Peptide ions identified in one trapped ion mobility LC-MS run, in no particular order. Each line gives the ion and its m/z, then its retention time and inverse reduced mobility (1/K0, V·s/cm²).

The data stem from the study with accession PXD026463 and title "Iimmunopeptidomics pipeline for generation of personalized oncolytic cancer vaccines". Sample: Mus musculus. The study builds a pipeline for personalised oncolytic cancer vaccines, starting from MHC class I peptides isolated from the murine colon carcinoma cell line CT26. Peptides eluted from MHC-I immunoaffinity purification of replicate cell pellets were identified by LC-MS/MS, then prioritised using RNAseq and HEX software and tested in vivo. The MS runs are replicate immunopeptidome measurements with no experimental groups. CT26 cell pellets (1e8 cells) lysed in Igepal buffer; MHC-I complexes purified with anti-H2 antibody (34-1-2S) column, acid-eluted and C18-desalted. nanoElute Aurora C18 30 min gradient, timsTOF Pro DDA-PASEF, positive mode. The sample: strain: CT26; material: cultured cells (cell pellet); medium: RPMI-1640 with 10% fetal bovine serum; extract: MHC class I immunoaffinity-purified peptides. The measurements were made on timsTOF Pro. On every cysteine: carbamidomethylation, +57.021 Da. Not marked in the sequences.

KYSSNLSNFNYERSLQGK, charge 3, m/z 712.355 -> 1/K0 0.984, RT 15.1 min
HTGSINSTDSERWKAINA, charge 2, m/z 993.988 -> 1/K0 1.233, RT 13.1 min
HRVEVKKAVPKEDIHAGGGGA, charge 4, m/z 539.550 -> 1/K0 0.855, RT 9.4 min
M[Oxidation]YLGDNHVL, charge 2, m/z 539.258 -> 1/K0 0.879, RT 17.1 min
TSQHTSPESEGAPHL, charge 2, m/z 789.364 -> 1/K0 1.040, RT 11.3 min
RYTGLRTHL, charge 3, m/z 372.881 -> 1/K0 0.773, RT 10.2 min
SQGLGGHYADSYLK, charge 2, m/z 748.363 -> 1/K0 1.087, RT 12.8 min
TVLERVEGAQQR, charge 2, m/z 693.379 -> 1/K0 1.027, RT 12.1 min
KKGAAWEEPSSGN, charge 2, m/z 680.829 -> 1/K0 0.967, RT 9.4 min
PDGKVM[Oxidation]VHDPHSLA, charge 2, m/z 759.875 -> 1/K0 1.041, RT 13.4 min
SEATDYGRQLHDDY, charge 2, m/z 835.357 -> 1/K0 1.073, RT 14.1 min
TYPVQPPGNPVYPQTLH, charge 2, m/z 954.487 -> 1/K0 1.164, RT 20.5 min
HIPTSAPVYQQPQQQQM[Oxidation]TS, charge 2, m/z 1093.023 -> 1/K0 1.214, RT 14.6 min
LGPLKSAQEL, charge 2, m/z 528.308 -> 1/K0 0.883, RT 16.8 min
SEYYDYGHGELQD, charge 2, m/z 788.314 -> 1/K0 1.047, RT 16.7 min
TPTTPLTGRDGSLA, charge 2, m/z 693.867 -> 1/K0 0.997, RT 16.4 min
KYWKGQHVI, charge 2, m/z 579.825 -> 1/K0 0.934, RT 10.5 min
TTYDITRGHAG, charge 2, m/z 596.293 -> 1/K0 0.939, RT 10.6 min
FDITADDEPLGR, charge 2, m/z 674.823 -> 1/K0 0.983, RT 20.5 min
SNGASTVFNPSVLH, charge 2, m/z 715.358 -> 1/K0 1.015, RT 20.0 min
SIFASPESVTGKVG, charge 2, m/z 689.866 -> 1/K0 0.992, RT 19.7 min
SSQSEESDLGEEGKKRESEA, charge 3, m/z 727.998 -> 1/K0 0.971, RT 9.9 min
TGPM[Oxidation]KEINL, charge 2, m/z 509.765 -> 1/K0 0.850, RT 13.6 min
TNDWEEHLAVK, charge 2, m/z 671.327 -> 1/K0 0.990, RT 15.6 min
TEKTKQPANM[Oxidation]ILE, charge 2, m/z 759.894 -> 1/K0 1.052, RT 11.1 min
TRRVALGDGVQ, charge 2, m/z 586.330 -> 1/K0 0.930, RT 10.4 min
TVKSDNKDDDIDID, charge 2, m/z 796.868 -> 1/K0 1.059, RT 12.4 min
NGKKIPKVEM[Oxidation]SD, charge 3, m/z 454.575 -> 1/K0 0.788, RT 3.2 min
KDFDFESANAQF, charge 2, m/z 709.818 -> 1/K0 0.991, RT 21.4 min
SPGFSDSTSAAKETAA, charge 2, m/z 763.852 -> 1/K0 1.033, RT 12.9 min
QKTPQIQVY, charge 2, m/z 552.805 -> 1/K0 0.899, RT 16.4 min
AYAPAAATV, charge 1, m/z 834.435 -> 1/K0 1.086, RT 15.6 min
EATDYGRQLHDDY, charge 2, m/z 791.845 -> 1/K0 1.045, RT 14.0 min
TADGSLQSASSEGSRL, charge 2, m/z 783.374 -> 1/K0 1.050, RT 14.2 min
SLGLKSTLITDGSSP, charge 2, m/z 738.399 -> 1/K0 1.043, RT 20.4 min
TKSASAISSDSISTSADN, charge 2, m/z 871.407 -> 1/K0 1.111, RT 13.3 min
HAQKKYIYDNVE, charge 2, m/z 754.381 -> 1/K0 1.061, RT 10.3 min
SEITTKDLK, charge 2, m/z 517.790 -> 1/K0 0.887, RT 10.4 min
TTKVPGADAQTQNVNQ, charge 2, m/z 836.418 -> 1/K0 1.083, RT 11.5 min
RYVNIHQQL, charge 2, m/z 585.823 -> 1/K0 0.970, RT 12.2 min
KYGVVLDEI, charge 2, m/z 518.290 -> 1/K0 0.868, RT 21.3 min
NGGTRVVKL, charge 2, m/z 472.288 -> 1/K0 0.843, RT 9.2 min
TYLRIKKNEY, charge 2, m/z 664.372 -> 1/K0 1.035, RT 10.4 min
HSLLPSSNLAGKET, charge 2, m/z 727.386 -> 1/K0 1.041, RT 14.8 min
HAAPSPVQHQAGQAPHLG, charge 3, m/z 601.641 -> 1/K0 0.949, RT 10.9 min
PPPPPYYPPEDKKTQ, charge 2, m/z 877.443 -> 1/K0 1.138, RT 13.3 min
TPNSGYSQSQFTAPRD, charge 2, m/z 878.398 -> 1/K0 1.086, RT 14.1 min
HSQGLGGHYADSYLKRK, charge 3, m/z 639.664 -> 1/K0 0.945, RT 10.5 min
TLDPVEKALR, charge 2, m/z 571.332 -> 1/K0 0.944, RT 15.1 min
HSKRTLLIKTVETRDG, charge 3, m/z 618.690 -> 1/K0 0.916, RT 10.0 min
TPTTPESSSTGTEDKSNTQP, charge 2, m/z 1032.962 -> 1/K0 1.196, RT 10.8 min
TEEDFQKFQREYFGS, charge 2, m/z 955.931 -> 1/K0 1.147, RT 20.4 min
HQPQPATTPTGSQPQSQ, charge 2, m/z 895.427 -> 1/K0 1.123, RT 10.1 min
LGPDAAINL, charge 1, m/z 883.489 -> 1/K0 1.112, RT 23.7 min
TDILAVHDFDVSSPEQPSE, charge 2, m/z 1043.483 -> 1/K0 1.208, RT 23.7 min
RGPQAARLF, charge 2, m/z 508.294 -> 1/K0 0.876, RT 12.5 min
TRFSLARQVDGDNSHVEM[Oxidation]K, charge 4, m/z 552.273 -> 1/K0 0.873, RT 11.6 min
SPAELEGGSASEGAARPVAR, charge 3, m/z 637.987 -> 1/K0 0.971, RT 12.1 min
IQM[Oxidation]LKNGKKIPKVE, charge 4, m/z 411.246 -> 1/K0 0.751, RT 9.9 min
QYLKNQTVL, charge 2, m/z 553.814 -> 1/K0 0.944, RT 15.0 min
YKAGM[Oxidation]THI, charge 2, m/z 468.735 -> 1/K0 0.840, RT 2.6 min
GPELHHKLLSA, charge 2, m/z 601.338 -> 1/K0 0.979, RT 13.0 min
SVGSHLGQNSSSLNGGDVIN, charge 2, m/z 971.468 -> 1/K0 1.157, RT 16.4 min
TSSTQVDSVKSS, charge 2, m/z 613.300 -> 1/K0 0.894, RT 8.5 min
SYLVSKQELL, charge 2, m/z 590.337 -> 1/K0 0.940, RT 19.9 min